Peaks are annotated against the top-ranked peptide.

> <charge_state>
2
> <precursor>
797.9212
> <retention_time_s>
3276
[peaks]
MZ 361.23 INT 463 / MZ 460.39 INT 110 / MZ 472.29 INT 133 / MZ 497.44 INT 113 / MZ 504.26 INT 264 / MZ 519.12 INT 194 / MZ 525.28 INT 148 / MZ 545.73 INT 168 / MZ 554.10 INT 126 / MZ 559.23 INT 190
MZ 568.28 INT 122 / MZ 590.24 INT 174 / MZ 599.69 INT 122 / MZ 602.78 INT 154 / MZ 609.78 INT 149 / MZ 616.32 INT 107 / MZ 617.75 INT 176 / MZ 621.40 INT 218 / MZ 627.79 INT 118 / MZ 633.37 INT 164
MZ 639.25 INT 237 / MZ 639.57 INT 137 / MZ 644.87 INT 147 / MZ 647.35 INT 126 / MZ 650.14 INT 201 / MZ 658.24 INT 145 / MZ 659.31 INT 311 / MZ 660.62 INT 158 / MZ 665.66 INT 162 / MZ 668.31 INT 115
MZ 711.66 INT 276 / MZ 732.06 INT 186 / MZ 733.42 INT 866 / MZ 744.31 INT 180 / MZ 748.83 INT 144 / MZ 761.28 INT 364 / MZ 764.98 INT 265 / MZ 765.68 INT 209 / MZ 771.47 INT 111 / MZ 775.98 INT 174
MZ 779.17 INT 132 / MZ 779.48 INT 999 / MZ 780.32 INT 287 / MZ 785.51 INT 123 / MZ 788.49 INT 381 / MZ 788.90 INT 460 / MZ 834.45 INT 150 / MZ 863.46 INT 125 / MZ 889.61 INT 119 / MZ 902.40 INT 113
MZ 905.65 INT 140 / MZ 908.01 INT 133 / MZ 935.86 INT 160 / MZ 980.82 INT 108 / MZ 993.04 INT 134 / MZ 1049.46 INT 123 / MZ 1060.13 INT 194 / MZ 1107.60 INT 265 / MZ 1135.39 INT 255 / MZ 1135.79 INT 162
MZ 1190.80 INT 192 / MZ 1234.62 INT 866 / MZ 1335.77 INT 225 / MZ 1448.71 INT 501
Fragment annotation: 361.23 -> y3 +TLK, 460.39 -> y4 +V, 788.49 -> y7 +QSL, 1135.39 -> b9, 1234.62 -> b10 +V, 1335.77 -> b11 +T, 1448.71 -> b12 +L, 771.47 -> y7-17, 788.90 -> p-18^2
Putative IDs:
#1 TYREQEQSLVTLK, 0.99
Molecular formula: C69H115N19O24 | Monoisotopic mass: 1593.8362 Da | Matched intensity: 24% | Bond coverage: 5 of 12 | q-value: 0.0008 | Organism: Prymnesium parvum | Measured neutral mass: 1593.828 Da | Order taken from the database: T1-E6, Q7-L9

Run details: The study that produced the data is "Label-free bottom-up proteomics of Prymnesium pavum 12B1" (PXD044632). Source organism: Prymnesium parvum. Recorded for this sample: strain: 12B1; material: lyophilized cell pellet; extract: tryptic peptides (urea/SDS lysate). Enzymatic digestion was performed using trypsin. How were the spectra acquired? On Orbitrap Fusion, using CID. The fragment scans are low resolution (about ±0.5 m/z).